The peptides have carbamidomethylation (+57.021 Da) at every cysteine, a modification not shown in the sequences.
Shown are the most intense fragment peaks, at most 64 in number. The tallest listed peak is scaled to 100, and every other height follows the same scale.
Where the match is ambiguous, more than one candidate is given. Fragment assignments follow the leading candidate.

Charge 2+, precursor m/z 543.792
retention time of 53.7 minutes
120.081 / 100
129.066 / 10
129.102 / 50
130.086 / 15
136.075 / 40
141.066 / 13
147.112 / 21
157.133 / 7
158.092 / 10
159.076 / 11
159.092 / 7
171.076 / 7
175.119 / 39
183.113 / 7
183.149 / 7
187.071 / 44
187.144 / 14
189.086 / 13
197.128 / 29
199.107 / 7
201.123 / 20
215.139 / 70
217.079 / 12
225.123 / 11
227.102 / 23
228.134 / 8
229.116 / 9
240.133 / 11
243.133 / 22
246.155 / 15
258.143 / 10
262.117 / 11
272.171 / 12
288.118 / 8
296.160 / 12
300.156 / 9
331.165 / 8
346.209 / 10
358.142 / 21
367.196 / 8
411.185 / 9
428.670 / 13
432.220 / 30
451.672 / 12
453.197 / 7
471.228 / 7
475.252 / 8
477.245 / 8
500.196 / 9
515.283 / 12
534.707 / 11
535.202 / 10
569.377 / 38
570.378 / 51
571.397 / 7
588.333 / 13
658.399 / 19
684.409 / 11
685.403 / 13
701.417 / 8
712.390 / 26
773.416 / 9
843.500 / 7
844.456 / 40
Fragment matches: y1 +R = 175.119, y2 +A = 246.155, y4 +GE = 432.220, y6 +LL = 658.399, y8 +GE = 844.456, b2 +EL = 243.133, b3 +G = 300.156, b7 = 712.390, y1-NH3 = 158.092, b2-H2O = 225.123, b4-H2O = 411.185, a2 = 215.139
Best match: ELGELLGEAR
Match probability: 99%
Modified residues: none | Share of listed intensity explained: 26% | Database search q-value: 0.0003 | Protein's organism: Mus musculus | Order taken from the database: E1-L2

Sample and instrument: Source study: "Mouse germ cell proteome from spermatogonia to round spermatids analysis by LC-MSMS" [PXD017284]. Sample from Mus musculus. Digest: trypsin. Instrument: Q Exactive HF; fragmentation: HCD.